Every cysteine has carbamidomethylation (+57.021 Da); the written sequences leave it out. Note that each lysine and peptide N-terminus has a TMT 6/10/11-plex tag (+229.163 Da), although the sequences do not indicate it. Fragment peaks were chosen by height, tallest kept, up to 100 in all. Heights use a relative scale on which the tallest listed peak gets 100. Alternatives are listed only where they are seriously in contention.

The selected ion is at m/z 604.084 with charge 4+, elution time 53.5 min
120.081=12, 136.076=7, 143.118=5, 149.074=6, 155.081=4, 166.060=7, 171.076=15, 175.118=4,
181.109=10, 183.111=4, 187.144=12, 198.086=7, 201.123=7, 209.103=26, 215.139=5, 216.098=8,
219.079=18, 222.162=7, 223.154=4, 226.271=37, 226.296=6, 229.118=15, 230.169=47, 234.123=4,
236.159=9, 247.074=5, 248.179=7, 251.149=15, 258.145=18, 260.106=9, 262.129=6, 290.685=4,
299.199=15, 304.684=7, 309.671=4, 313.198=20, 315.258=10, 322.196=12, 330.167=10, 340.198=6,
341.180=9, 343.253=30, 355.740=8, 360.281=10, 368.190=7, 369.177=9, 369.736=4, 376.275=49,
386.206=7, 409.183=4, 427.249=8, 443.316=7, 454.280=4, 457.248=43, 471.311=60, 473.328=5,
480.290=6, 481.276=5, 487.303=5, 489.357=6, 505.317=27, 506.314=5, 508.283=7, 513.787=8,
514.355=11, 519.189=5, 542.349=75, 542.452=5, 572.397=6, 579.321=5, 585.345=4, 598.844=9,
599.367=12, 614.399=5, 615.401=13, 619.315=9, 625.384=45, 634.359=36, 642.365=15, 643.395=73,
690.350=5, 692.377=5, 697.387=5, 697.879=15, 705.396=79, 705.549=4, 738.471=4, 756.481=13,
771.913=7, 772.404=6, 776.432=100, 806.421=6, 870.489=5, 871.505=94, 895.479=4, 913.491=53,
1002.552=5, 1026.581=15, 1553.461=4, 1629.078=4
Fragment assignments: 376.28 -> y1 +K | 505.32 -> y2 +E | 634.36 -> y3 +E | 705.40 -> y4 +A | 776.43 -> y5 +A | 913.49 -> y6 +H | 457.25 -> y6 2+ | 1026.58 -> y7 +I | 513.79 -> y7 2+ | 598.84 -> y9 2+ +GI | 642.37 -> y10 2+ +S | 771.91 -> y12 2+ +MQ | 343.25 -> b1 +L | 471.31 -> b2 +Q | 542.35 -> b3 +A | 643.40 -> b4 +T | 756.48 -> b5 +L | 871.51 -> b6 +D | 1002.55 -> b7 +M | 487.30 -> y2-H2O | 895.48 -> y6-H2O | 697.39 -> y11-H2O 2+ | 697.88 -> y11-NH3 2+ | 454.28 -> b2-NH3 | 625.38 -> b4-H2O | 738.47 -> b5-H2O | 315.26 -> a1 | 443.32 -> a2 | 514.36 -> a3 | 615.40 -> a4 | 181.11 -> internal-HA-CO | 187.14 -> internal-TL-CO | 198.09 -> internal-QS-H2O | 201.12 -> internal-LD-CO | 209.10 -> internal-HA | 215.14 -> internal-TL | 216.10 -> internal-QS | 219.08 -> internal-DM-CO | 223.15 -> internal-IH-CO | 229.12 -> internal-LD | 247.07 -> internal-DM | 251.15 -> internal-IH | 258.15 -> internal-SGI | 260.11 -> internal-MQ | 330.17 -> internal-TLD | 409.18 -> internal-HAAE | 230.17 -> whole tag
Sequences that fit:
  LQATLDMQSGIIHAAEEK, firm
Elemental formula: C99[13C]8H179N25[15N]2O33S | Theoretical neutral mass: 2412.3088 Da | Explained intensity: 74% | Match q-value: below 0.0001 | Organism: Homo sapiens

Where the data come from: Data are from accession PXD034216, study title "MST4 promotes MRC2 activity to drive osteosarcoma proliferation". The sample derives from Homo sapiens. The sample: strain: SaOS-2; material: osteosarcoma cells; tmt mix: MST4 overexpression and empty vector control, three replicates each. Digest: trypsin. Run on Orbitrap Fusion, fragmented with HCD.